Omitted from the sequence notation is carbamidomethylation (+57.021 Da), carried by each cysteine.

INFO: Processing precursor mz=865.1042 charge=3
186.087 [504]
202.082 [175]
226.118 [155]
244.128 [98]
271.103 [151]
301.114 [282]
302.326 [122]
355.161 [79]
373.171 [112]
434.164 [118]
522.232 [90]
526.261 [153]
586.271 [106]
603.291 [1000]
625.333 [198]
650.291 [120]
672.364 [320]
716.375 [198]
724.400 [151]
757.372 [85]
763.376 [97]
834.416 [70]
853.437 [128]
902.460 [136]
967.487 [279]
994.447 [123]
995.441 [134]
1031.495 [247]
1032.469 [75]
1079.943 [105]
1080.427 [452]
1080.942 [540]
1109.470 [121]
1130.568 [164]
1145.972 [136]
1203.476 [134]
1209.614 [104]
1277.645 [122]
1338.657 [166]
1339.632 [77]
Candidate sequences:
1. DKEIEDVKAQVEEINEVVSTYR [highly likely]
Mods: none
Molecular formula: C111H181N29O42
Monoisotopic mass: 2592.2919 Da
Bond coverage: 10 of 21
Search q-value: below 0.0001
Protein match: Protein 21.1 (QR46_0232, A0A132P0C5)
Residues the ladder does not order: D1-K2, I4-V11, S19-R22
Ions assigned:
* 226.118 = b2-H2O
* 244.128 = b2
* 355.161 = b3-H2O
* 373.171 = b3
* 526.261 = y4
* 625.333 = y5
* 724.400 = y6
* 757.372 = b13(2+)
* 853.437 = y7
* 967.487 = y8
* 1209.614 = y10
* 1338.657 = y11
Probable co-eluting peptide: NSSYFVEWIPNNMK [z=2] - b2 202.082, y5 603.291, y6 716.375, y7 902.460, y8 1031.495, y9 1130.568

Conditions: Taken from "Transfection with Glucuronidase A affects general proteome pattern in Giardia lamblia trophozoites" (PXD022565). The biological source of the sample is Giardia duodenalis assemblage B. Recorded for this sample: strain: WBC6; material: trophozoites; genotype: wild type (untransfected); medium: modified TYI-S-33. The proteins were cleaved with trypsin. Precursors were fragmented using HCD; instrument: Q Exactive HF.